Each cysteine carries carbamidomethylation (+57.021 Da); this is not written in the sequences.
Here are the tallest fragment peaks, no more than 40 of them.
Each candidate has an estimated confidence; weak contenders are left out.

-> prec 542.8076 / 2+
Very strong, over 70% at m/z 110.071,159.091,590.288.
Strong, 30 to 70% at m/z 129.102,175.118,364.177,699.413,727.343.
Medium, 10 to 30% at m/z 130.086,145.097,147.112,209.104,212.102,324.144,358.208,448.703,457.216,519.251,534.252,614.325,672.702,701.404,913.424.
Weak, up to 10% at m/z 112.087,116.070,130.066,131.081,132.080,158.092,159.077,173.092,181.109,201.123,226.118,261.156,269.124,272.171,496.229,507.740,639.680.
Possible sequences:
#1 RETVAGIPNK	very likely, 85%
Modifications: none
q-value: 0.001
Protein: AT-rich interactive domain-containing protein 2 (ARID2, Q68CP9)
Residues: 1524-1533
Species: Homo sapiens
Observed mass: 1083.601 Da
Specificity: one end was not made by the enzyme
Order not shown by the fragments: R1-G6
What each peak is:
y(1)-H2O: 129.102
b(6): 614.325
y(3): 358.208
y(1)-NH3: 130.086
y(1): 147.112
imm R-NH3: 112.087
b(2)-NH3: 269.124
y(2): 261.156

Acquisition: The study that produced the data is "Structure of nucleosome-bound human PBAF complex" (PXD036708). Sample organism: Homo sapiens. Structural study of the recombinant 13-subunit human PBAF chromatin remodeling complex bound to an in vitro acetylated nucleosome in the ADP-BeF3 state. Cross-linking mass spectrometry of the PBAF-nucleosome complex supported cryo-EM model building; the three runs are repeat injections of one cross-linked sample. Enzymatic digestion was performed using trypsin. Spectra were acquired by HCD fragmentation; the instrument was Q Exactive.